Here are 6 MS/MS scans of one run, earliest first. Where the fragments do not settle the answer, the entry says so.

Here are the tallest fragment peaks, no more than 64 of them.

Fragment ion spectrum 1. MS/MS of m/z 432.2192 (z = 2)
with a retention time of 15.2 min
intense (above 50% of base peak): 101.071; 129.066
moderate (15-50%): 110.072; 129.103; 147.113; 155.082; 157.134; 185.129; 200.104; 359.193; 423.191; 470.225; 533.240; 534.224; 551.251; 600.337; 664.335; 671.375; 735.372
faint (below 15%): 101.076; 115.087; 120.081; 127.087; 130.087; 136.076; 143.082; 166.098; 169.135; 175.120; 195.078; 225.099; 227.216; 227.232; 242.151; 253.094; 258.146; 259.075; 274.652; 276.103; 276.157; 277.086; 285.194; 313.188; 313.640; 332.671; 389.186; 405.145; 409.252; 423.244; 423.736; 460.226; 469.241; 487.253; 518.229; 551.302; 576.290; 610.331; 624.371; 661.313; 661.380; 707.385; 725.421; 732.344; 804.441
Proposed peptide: GAALQM[Oxidation]EK
Est. probability: 0.95
Runners-up: n/a
PTMs: oxidation on M6; Calculated mass: 862.4219 Da; Precursor error: +2.3 ppm; Matched intensity: 74%; Source protein: Myosin-11a isoform X1 (myh11a, A0A8M9QFE6); Residues whose order the peaks leave open: G1-A2
Ions assigned:
y(1): 147.113
y(2): 276.157
y(3): 423.191
y(4): 551.251
y(5): 664.335
y(5)^2: 332.671
y(6): 735.372
b(2): 129.066
b(3): 200.104
b(4): 313.188
y(1)-18: 129.103
y(1)-17: 130.087
y(2)-18: 258.146
y(3)-64: 359.193
y(4)-64: 487.253
y(4)-18: 533.240
y(4)-17: 534.224
y(5)-64: 600.337
y(6)-64: 671.375
a(2): 101.071
a(4): 285.194
internal AA-28: 115.087
internal AA: 143.082
internal AL-28: 157.134
internal AL: 185.129
internal LQ: 242.151
internal M[Oxidation]E-18: 259.075
internal QM[Oxidation]: 276.103
internal M[Oxidation]E: 277.086
internal LQM[Oxidation]: 389.186
internal QM[Oxidation]E: 405.145
internal ALQM[Oxidation]: 460.226
internal LQM[Oxidation]E: 518.229

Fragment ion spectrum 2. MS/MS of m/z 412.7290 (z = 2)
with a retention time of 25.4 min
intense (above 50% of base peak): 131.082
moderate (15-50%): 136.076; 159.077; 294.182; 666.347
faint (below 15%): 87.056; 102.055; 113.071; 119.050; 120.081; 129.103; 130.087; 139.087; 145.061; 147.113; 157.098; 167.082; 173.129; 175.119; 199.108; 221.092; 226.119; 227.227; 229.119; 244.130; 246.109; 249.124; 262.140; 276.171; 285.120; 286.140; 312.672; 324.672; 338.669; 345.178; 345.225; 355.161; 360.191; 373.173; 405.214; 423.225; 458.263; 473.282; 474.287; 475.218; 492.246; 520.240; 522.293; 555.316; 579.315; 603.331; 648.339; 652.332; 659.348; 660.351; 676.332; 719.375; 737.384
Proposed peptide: no reliable match
Part of the spectrum fits: SASGVEFK [z=2] - y(1) 147.113, b(2) 159.077, b(3) 246.109, y(2) 294.182, y(3) 423.225, y(4) 522.293, y(5) 579.315, y(6) 666.347, y(7) 737.384

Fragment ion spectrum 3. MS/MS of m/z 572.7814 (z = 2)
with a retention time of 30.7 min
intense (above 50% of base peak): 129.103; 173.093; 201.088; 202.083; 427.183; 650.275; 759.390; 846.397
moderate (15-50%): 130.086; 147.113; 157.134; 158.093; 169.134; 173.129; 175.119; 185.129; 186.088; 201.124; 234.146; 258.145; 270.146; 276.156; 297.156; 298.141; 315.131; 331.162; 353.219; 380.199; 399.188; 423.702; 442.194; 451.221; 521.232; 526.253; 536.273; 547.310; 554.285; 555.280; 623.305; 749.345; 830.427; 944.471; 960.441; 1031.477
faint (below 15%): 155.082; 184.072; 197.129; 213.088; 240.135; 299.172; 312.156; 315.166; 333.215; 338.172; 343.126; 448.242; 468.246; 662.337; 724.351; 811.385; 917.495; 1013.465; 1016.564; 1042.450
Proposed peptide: AENAPDVDVSK
Est. probability: 0.99
Runners-up: n/a
PTMs: none; Calculated mass: 1143.5408 Da; Precursor error: +6.5 ppm; Matched intensity: 36%; Source protein: Glycine--tRNA ligase (gars1, A0AB13A8A7); Residues whose order the peaks leave open: A1-E2
Ions assigned:
y(1): 147.113
y(2): 234.146
y(3): 333.215
y(4): 448.242
y(5): 547.310
y(6): 662.337
y(7): 759.390
y(7)^2: 380.199
y(8): 830.427
y(9): 944.471
b(2): 201.088
b(3): 315.131
y(1)-18: 129.103
y(1)-17: 130.086
a(2): 173.093
internal PDV: 312.156
internal PDVD: 427.183
internal PDVDV: 526.253

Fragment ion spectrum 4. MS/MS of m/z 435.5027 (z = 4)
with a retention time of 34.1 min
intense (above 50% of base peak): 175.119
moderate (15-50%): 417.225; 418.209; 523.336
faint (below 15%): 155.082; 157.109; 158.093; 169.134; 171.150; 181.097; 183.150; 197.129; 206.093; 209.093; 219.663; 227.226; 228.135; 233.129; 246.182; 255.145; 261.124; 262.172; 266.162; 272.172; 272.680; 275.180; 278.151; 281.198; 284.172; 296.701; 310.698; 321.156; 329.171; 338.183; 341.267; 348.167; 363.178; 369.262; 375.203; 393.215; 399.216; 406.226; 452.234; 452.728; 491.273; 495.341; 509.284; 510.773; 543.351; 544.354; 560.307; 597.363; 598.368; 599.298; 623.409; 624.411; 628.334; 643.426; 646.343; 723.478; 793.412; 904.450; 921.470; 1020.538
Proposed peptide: no reliable match

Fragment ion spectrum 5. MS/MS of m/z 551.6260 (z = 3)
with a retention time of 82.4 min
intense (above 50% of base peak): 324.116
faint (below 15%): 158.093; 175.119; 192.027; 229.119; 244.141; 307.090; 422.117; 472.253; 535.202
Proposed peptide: LDAGSQLSLIDDLHR
Est. probability: 0.35
Runners-up: n/a
Ions assigned:
y(1): 175.119
b(2): 229.119
y(1)-17: 158.093

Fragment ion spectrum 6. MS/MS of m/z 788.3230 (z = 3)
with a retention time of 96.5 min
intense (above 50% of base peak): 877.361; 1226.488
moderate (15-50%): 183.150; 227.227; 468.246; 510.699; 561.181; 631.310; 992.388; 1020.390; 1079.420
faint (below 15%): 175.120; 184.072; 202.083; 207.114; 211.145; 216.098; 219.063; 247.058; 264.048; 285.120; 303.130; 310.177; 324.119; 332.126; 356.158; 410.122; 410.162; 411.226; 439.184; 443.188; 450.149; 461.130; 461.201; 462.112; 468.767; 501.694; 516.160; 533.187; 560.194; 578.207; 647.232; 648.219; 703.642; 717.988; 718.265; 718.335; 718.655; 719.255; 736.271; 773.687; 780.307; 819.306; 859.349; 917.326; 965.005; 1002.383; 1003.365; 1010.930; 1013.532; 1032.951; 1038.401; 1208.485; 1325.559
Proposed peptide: unknown

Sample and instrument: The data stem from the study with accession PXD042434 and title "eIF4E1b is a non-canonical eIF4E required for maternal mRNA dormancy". Sample organism: Danio rerio. The sample was digested using trypsin. How were the ions fragmented? By HCD.